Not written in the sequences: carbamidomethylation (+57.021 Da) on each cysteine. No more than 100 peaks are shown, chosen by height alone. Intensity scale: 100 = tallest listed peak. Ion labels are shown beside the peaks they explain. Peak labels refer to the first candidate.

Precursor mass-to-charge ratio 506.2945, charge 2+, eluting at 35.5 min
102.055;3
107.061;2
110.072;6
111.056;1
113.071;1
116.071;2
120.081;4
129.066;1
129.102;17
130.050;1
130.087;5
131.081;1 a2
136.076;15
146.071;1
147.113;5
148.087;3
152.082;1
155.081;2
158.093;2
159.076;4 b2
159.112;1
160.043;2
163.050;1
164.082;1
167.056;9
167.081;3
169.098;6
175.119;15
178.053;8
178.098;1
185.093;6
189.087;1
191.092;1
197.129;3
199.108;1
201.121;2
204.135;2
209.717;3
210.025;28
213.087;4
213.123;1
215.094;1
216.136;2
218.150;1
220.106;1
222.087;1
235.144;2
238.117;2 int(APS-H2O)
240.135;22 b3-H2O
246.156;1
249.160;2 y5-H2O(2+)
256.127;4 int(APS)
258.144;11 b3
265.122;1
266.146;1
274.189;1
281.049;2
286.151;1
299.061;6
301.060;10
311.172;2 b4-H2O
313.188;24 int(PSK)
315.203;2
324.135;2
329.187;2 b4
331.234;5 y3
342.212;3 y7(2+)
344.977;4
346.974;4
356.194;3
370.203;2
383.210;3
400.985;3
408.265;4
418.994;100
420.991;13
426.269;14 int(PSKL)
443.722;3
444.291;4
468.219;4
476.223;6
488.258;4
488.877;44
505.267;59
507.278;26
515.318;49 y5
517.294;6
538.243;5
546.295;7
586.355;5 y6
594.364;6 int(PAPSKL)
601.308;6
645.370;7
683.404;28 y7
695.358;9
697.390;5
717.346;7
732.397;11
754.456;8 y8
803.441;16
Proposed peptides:
- ASVAPAPSKLA (0.99)
Theoretical neutral mass: 1010.5760 Da
Precursor mass error: -1.6 ppm
Explained intensity: 25%
Backbone bonds with an ion: 6 of 10
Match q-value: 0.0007
Neutral mass: 1010.574 Da
Order not fixed by the main ion series: A1-S2, P7-S8, K9-A11

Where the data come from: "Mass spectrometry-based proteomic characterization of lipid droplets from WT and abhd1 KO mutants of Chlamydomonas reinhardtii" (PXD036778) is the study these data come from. This sample is of Chlamydomonas reinhardtii origin. Digestion: trypsin. For these measurements the instrument was Q Exactive HF.